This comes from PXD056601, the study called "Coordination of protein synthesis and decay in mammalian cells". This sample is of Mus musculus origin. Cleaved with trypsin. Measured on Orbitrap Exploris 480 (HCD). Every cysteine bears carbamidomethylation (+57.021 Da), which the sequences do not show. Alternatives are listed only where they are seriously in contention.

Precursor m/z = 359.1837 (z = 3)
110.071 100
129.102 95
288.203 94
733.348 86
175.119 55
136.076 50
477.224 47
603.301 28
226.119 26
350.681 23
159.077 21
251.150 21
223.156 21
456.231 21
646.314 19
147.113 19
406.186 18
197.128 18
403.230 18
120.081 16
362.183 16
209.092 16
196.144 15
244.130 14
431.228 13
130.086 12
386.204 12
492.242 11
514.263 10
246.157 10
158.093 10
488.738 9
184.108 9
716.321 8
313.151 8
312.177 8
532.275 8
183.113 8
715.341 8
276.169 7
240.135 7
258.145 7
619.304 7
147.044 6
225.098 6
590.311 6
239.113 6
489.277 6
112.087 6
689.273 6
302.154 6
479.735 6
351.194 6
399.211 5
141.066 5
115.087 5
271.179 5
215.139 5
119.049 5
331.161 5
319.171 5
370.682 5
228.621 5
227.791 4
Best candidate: VDKSNEDLR
Estimated confidence: firm
Elemental formula: C43H74N14O18; Mass error: -1.2 ppm; Bond coverage: 8 of 8; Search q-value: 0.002; From protein: Laminin subunit beta-1 (Lamb1, P02469); Residues the ladder does not order: none
Labelled peaks: immonium R-NH3 = 112.087; y1-NH3 = 158.093; y1 = 175.119; y2-NH3 = 271.179; y2 = 288.203; internal-DKS-H2O = 313.151; internal-DKS = 331.161; y3-NH3 = 386.204; y3 = 403.230; y7²⁺ = 431.228; y8-H2O²⁺ = 479.735; y8²⁺ = 488.738; y4-H2O = 514.263; y4 = 532.275; y5 = 646.314; y6-H2O = 715.341; y6-NH3 = 716.321; y6 = 733.348